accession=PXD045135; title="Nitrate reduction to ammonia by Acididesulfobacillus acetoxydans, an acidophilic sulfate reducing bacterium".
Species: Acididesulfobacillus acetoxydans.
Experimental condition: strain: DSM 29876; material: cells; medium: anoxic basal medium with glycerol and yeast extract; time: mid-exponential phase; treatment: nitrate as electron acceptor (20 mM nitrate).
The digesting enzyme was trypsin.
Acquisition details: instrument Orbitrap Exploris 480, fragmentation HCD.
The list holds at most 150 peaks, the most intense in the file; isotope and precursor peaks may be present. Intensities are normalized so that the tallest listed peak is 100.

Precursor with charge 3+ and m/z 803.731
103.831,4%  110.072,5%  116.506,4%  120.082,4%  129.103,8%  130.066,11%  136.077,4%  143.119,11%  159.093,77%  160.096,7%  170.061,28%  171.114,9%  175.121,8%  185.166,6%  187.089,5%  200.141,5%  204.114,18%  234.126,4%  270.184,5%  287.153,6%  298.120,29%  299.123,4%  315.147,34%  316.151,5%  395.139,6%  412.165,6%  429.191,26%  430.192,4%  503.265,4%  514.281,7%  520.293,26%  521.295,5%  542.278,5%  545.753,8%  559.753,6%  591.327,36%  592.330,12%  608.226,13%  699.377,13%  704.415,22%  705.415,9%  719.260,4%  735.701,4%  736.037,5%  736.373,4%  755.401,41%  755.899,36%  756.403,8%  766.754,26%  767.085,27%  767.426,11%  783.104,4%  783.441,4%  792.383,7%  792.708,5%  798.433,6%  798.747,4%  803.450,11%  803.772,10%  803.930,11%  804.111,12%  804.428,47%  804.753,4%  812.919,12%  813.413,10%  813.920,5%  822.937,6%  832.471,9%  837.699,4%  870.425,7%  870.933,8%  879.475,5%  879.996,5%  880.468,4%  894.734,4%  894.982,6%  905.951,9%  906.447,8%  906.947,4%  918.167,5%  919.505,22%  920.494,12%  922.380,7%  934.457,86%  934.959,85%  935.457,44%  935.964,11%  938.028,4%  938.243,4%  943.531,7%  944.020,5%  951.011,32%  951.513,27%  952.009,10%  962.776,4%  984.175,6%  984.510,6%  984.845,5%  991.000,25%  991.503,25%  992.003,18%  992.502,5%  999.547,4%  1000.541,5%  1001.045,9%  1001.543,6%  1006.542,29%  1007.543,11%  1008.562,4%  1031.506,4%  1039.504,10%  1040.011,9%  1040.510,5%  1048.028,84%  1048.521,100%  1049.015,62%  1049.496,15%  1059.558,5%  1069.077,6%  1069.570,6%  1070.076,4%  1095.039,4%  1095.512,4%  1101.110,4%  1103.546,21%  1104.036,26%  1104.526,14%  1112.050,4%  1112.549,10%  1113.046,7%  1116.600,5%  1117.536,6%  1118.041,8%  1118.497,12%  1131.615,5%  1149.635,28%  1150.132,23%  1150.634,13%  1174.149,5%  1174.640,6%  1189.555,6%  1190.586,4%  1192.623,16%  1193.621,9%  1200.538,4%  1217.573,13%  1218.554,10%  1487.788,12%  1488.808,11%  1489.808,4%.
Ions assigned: y1 +R = 175.121, y4 +PFT = 520.293, y5 +A = 591.327, y6 +I = 704.415, y7 +Q = 832.471, y8 +S = 919.505, y9 +S = 1006.542, y10 +W = 1192.623, y13 +PVV = 1487.788, y14(2+) +D(na) = 812.919, y15(2+) +D = 870.425, y16(2+) +A = 905.951, y17(2+) +G = 934.457, y18(2+) +I = 991.000, y19(2+) +N = 1048.028, y20(2+) +Q = 1112.050, b2 +WQ = 315.147, b3 +N = 429.191, b4 +I = 542.278, b8 = 922.380, b10 +PV = 1118.497, b11 +V = 1217.573, y4-17 = 503.265, y19-17(2+) = 1039.504, y20-17(2+) = 1103.546, b2-17 = 298.120, b3-17 = 412.165, b11-17 = 1200.538, a2 = 287.153, a4 = 514.281, int IG-28 = 143.119, int IG = 171.114, imm. F = 120.082, imm. W = 159.093, imm. W 13C = 160.096, b2-17 13C = 299.123, b2 13C = 316.151, b3 13C = 430.192, y4 13C = 521.295, y5 13C = 592.330, y6 13C = 705.415, y15(2+) 13C = 870.933, y16(2+) 13C = 906.447, y16(2+) 13C2 = 906.947, y17(2+) 13C = 934.959, y17(2+) 13C2 = 935.457, y17(2+) 13C3 = 935.964, y18(2+) 13C = 991.503, y18(2+) 13C2 = 992.003, y18(2+) 13C3 = 992.502, y9 13C = 1007.543, y19-17(2+) 13C = 1040.011, y19-17(2+) 13C2 = 1040.510, y19(2+) 13C = 1048.521, y19(2+) 13C2 = 1049.015, y20(2+) 13C = 1112.549, y20(2+) 13C2 = 1113.046, y10 13C = 1193.621
Likeliest peptide: WQNIGADDPVVWSSQIAPFTR plus a sodium ion in place of a proton (+21.982 Da), site not determined (prob. 0.90)
Protein: succinate dehydrogenase (DEACI_2530, A0A8S0X5Q6); Protein positions: 483-503; Observed mass: 2408.171 Da